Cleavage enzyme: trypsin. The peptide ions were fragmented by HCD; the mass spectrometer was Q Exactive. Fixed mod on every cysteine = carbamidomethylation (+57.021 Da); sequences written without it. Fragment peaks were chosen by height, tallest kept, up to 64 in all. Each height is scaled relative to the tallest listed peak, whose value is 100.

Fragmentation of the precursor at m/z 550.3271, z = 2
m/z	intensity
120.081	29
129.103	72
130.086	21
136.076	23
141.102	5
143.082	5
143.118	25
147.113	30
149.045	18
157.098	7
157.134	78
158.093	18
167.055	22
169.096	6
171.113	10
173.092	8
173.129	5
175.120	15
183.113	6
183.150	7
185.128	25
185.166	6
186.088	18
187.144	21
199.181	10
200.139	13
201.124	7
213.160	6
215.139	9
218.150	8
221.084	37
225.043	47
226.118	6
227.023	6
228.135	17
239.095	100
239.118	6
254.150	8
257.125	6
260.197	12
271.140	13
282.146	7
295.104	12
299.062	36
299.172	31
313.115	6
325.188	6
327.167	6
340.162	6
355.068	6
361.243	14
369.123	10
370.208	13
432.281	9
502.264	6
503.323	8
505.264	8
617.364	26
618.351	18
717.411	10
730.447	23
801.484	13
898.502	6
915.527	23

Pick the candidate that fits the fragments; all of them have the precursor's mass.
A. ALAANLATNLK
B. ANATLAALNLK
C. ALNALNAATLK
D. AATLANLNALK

C - ALNALNAATLK. b and y ions matched to peaks: 4 for A, 4 for B, 12 for C and 3 for D.

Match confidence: confident, 99%
Fragment annotation: y1 at 147.113, y2 at 260.197, y3 at 361.243, y4 at 432.281, y5 at 503.323, y6 at 617.364, y7 at 730.447, y8 at 801.484, y9 at 915.527, b2 at 185.128, b3 at 299.172, b4 at 370.208, y1-H2O at 129.103, y1-NH3 at 130.086, y9-NH3 at 898.502, b3-NH3 at 282.146, a2 at 157.134, internal-NAA at 257.125